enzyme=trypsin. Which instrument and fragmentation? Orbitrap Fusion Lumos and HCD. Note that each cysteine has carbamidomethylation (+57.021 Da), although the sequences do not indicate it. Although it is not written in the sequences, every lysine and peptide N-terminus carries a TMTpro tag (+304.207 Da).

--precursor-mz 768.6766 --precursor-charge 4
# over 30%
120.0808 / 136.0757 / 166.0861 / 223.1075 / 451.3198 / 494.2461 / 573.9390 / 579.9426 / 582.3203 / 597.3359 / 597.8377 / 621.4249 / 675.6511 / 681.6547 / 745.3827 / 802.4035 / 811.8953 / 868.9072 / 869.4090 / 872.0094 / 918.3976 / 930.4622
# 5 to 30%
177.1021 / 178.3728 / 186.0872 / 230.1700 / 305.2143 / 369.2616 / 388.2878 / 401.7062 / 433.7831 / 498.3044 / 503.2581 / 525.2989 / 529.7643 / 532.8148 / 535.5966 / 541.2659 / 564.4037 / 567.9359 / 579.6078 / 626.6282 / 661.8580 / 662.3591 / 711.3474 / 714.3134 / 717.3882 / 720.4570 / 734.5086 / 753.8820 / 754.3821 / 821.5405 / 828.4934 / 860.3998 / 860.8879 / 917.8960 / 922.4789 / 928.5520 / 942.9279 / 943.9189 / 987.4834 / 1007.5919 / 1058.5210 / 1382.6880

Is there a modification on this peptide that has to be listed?
No, there is none to report.

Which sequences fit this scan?
  GYGYGQGAGTLSTDKGESLGIK: almost certain, 99%

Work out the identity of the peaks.
451.3198: y(1)+
564.4037: y(2)+
621.4249: y(3)+
734.5086: y(4)+
821.5405: y(5)+
720.4570: y(8)++
828.4934: y(10)++
872.0094: y(11)++
928.5520: y(12)++
525.2989: b(2)+
582.3203: b(3)+
745.3827: b(4)+
802.4035: b(5)+
930.4622: b(6)+
987.4834: b(7)+
1058.5210: b(8)+
717.3882: a(4)+
186.0872: internal-GAG
136.0757: imm. Y
305.2143: tag ion

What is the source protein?
Cysteine and glycine-rich protein 1 (Csrp1, P97315), residues 70 to 91.

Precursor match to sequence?
Computed m/z 768.6762, giving +0.5 ppm error.

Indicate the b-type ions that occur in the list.
b2, b3, b4, b5, b6, b7 and b8.

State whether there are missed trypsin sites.
1 skipped, after K15.